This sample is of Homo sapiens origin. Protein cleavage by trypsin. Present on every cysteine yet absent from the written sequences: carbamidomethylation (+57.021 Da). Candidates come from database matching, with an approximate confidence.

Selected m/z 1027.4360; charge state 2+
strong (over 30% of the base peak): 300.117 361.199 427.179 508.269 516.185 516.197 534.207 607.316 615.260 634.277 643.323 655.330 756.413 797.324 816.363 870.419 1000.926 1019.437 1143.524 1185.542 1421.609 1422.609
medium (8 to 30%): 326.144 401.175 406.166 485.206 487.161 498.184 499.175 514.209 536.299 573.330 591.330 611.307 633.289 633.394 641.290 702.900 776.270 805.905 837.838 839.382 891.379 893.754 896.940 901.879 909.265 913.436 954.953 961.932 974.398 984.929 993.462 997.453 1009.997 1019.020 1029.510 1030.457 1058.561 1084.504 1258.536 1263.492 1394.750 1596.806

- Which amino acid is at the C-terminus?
  Arginine (R)

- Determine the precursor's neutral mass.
  2052.857 Da [(m/z − 1.00728) × 2].

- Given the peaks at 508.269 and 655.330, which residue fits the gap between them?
  A gap of 147.061 fits phenylalanine (F), residue mass 147.068.

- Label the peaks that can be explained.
  - 361.199: y2
- 508.269: y3
- 655.330: y4
- 870.419: y6
- 1143.524: y9
- 1258.536: y10
- 1421.609: y11
- 534.207: b5
- 816.363: y13-H2O++
- 300.117: b3-H2O
- 516.197: b5-H2O
- 615.260: b6-H2O
- 1422.609: y11 iso1

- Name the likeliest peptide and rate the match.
    STESEVYDDGTNTFFWR: near certain, 99%

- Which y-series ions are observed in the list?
  y2, y3, y4, y6, y9, y10 and y11.